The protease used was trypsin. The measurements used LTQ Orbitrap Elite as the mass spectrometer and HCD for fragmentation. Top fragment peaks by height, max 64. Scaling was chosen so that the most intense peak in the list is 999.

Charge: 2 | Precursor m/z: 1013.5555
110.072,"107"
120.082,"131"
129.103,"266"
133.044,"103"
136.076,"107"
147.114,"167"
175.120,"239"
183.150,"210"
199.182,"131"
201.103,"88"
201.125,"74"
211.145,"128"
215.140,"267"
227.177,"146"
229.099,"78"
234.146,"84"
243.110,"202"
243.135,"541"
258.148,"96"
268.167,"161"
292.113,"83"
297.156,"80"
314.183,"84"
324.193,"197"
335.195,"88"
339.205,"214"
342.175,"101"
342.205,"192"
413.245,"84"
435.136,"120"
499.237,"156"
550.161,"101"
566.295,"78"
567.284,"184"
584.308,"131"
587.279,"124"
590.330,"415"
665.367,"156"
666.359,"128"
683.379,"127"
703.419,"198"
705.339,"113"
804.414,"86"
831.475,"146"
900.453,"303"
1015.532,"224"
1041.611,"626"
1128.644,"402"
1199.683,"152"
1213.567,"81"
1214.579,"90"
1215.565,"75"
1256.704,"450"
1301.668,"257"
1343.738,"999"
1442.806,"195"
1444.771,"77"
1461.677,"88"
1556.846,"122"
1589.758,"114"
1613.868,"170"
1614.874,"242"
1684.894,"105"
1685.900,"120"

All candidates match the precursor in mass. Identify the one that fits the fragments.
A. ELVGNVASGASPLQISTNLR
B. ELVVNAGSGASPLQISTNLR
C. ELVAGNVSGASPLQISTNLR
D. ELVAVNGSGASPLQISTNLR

C; ELVAGNVSGASPLQISTNLR. In terms of matched b and y ions, the counts are 13 for A, 13 for B, 17 for C and 15 for D.

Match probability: 99%
Fragment annotation:
y1: 175.120
int PL-CO: 183.150
int IS: 201.125
int PL: 211.145
a2: 215.140
int AGN: 243.110
b2: 243.135
b3-H2O: 324.193
int PLQ: 339.205
b3: 342.205
b4: 413.245
b6-H2O: 566.295
b6-NH3: 567.284
b6: 584.308
y5: 590.330
b7-H2O: 665.367
b7: 683.379
y6: 703.419
y7: 831.475
y9: 1041.611
y10: 1128.644
y11: 1199.683
y12: 1256.704
y13: 1343.738
y14: 1442.806
y15: 1556.846
y16: 1613.868
y16 iso1: 1614.874